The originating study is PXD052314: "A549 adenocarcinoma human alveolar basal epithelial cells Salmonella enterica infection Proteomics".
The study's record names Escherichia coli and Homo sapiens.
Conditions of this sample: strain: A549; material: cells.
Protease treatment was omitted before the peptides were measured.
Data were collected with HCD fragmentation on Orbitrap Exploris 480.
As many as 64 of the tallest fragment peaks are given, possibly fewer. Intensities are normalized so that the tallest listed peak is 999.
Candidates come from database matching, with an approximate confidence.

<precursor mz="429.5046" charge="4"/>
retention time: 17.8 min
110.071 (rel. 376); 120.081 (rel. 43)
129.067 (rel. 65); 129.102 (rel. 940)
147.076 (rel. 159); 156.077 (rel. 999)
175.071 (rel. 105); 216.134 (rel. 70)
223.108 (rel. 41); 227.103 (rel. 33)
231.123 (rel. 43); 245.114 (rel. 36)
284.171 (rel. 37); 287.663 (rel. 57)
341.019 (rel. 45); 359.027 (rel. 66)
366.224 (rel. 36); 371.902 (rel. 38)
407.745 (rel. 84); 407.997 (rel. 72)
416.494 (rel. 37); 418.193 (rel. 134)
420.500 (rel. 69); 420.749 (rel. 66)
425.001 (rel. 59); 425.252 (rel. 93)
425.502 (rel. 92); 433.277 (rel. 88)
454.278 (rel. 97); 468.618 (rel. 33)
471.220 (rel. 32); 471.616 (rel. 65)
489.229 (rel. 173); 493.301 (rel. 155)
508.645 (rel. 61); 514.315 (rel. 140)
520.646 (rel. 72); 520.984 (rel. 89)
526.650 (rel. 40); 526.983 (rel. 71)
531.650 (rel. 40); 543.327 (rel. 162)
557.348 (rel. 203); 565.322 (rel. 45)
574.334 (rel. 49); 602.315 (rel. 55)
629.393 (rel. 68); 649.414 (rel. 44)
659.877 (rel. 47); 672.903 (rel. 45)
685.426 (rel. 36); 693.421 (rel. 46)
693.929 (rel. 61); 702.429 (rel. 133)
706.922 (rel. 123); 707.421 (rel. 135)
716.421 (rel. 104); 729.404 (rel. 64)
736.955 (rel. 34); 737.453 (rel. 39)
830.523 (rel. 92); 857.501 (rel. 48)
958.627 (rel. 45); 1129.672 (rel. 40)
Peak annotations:
mz,ion
156.077,y1 +H
284.171,y2 +K
454.278,y4 +GI
729.404,y6 +FQ
857.501,y7 +K
493.301,y8 2+ +K
557.348,y9 2+ +K
371.902,y9 3+
649.414,y11 2+ +AI
433.277,y11 3+
706.922,y12 2+ +D
471.616,y12 3+
514.315,y13 3+ +K
543.327,y14 3+ +S
407.745,y14 4+
175.071,b2 +SS
418.193,b4 +KD
489.229,b5 +A
602.315,b6 +I
659.877,b12 2+
716.421,b13 2+ +I
520.646,b14 3+ +K
471.220,b5-H2O
420.749,b8-H2O 2+
707.421,b13-H2O 2+
147.076,a2
425.001,prec-H2O 4+
425.252,prec-NH3 4+
216.134,int SK
110.071,immonium H
120.081,immonium F
407.997,y14 4+ 13C
425.502,prec-NH3 4+ 13C
520.984,b14 3+ 13C
Interpretation: SSKDAIKKKFQGIKH, 0.99
Mods: none
Chemical formula: C77H131N23O21
Calculated monoisotopic mass: 1713.9890 Da
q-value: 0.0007
From protein: Destrin (DSTN, P60981)
Location: 119-133
Observed mass: 1713.989 Da
Order not fixed by the main ion series: F10-Q11